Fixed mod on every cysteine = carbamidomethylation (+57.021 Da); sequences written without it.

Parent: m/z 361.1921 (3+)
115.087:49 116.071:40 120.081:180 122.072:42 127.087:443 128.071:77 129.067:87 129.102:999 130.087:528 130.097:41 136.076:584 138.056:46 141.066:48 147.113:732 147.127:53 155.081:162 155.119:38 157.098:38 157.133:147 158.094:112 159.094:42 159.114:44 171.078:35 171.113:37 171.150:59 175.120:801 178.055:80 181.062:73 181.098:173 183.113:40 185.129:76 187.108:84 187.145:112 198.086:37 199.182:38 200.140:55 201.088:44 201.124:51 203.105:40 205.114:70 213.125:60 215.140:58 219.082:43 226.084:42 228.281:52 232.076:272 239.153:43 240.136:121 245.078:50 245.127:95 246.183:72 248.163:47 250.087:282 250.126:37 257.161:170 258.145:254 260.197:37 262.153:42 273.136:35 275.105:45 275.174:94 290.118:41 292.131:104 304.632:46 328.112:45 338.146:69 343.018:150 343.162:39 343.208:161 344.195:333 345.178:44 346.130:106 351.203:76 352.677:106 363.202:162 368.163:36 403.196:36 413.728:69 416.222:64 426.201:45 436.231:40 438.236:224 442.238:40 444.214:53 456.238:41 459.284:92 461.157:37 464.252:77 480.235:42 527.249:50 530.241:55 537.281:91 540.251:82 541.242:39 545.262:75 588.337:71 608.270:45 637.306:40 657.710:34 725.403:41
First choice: GPTTHEAIQK
ID confidence: 0.99
Modifications: none
Calculated mass: 1080.5564 Da
Mass error: -1.8 ppm
Share of listed intensity explained: 35%
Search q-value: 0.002
Protein match: Charged multivesicular body protein 4b (A0A8R2AFM3)
Location: 16-25
Observed mass: 1080.554 Da
Order not shown by the fragments: G1-P2, A7-I8
Fragment annotation:
y(1) 147.113
y(2) 275.174
y(4) 459.284
y(5) 588.337
y(6) 725.403
y(6)++ 363.202
y(7)++ 413.728
y(8)++ 464.252
b(2) 155.081
y(1)-H2O 129.102
y(1)-NH3 130.087
y(2)-H2O 257.161
y(2)-NH3 258.145
a(2) 127.087
int HEA 338.146

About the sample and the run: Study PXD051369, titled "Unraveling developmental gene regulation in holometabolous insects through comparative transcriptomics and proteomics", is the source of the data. Sample: Bombyx mori. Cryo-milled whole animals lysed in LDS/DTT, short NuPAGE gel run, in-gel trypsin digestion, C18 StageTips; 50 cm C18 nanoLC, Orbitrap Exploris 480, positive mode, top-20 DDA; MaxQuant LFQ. The enzyme used for digestion was trypsin. These are HCD spectra acquired on Orbitrap Exploris 480.